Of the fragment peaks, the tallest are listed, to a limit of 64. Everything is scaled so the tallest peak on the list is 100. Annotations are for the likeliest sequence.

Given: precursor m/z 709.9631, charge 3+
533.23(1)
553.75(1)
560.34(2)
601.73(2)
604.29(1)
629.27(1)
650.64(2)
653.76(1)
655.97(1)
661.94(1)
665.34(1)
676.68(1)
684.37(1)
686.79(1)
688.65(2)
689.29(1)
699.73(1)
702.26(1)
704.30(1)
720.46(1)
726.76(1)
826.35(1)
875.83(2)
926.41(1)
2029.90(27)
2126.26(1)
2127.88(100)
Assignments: 926.41 = y7 | 601.73 = b10(2+) | 826.35 = y13-H3PO4(2+) | 704.30 = precursor-NH3(3+) | 2127.88 = precursor
Proposed peptides: {"HGLAHDEM[+15.9949]KS[+79.9663]PREPGY[+79.9663]K": "tentative, 60%"}

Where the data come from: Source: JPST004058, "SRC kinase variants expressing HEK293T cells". The sample comes from Homo sapiens. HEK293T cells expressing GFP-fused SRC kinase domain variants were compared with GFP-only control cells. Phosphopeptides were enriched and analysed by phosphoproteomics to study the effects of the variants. Sample details: strain: HEK293T; material: cell lysate; extract: TiO2 phosphopeptide enrichment. Digestion: trypsin.